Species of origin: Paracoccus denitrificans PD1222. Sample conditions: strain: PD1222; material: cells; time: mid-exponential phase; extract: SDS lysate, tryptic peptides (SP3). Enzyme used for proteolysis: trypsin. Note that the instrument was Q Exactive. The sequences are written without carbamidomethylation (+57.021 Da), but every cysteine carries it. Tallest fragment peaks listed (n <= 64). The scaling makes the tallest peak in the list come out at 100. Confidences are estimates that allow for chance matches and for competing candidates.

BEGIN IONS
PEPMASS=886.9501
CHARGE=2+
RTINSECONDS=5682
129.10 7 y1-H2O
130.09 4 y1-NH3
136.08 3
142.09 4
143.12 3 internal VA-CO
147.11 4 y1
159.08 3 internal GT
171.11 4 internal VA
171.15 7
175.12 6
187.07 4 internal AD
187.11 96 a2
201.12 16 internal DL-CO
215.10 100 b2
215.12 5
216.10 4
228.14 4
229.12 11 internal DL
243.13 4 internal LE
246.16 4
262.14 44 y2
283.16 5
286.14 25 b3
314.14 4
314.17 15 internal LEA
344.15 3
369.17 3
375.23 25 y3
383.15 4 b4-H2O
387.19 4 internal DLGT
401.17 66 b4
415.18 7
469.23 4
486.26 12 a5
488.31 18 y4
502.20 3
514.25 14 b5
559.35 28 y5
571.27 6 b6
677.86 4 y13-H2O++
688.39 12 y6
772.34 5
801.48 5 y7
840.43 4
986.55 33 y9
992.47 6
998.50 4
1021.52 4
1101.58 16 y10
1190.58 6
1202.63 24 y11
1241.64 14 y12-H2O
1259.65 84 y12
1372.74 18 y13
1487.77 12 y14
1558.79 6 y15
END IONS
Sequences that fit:
- DVADLGTDGQLEALIDK [0.99]
Modified residues: none
Calculated mass: 1771.8840 Da
Intensity explained: 89%
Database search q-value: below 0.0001
Source protein: FAD dependent oxidoreductase (Pden_2335, A1B4I2)
Organism: Paracoccus denitrificans
Precursor neutral mass: 1771.886 Da